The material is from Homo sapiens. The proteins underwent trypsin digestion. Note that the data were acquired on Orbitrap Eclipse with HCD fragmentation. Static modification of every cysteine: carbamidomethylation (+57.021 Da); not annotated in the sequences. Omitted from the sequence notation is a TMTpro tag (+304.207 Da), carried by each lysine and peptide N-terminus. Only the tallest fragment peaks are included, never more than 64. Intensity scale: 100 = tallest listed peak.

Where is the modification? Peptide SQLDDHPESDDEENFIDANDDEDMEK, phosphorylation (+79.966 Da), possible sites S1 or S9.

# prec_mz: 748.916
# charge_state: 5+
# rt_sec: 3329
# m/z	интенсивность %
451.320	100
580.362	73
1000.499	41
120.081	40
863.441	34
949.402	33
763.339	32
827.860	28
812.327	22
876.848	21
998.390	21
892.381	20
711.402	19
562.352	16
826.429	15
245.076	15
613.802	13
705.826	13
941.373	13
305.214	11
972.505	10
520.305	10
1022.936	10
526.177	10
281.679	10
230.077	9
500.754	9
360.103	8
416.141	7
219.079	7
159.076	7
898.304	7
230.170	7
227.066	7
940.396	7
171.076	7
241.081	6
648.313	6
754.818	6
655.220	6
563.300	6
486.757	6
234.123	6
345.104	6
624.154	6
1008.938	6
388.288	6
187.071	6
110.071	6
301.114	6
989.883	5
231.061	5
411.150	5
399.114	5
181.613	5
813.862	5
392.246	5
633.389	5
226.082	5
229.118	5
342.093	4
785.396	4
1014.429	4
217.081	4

Localization to S9 is in line with b8++ at 613.802, b5+ at 863.441 and b6+ at 1000.499; localization to S1 is not. Assigned site S9: SQLDDHPES[Phospho]DDEENFIDANDDEDMEK.

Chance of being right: 0.99
Fragment assignments: 451.32 -> y1+, 580.36 -> y2+, 711.40 -> y3+, 826.43 -> y4+, 392.25 -> b1+, 520.31 -> b2+, 633.39 -> b3+, 863.44 -> b5+, 1000.50 -> b6+, 500.75 -> b6++, 613.80 -> b8++, 754.82 -> b10++, 812.33 -> b11++, 876.85 -> b12++, 941.37 -> b13++, 998.39 -> b14++, 562.35 -> y2-H2O+, 281.68 -> y2-H2O++, 648.31 -> b9-H3PO4++, 705.83 -> b10-H3PO4++, 763.34 -> b11-H3PO4++, 827.86 -> b12-H3PO4++, 892.38 -> b13-H3PO4++, 949.40 -> b14-H3PO4++, 989.88 -> b14-NH3++, 1022.94 -> b15-H3PO4++, 972.51 -> a6+, 159.08 -> internal DA-CO, 187.07 -> internal DA, 217.08 -> internal DE-CO, 227.07 -> internal DE-H2O, 229.12 -> internal LD, 230.08 -> internal ND, 231.06 -> internal DD, 245.08 -> internal DE, 301.11 -> internal DAN, 342.09 -> internal DDE-H2O, 345.10 -> internal NDD, 360.10 -> internal DDE, 416.14 -> internal DAND, 624.15 -> internal PES[Phospho]DD, 110.07 -> immonium H, 120.08 -> immonium F, 305.21 -> intact tag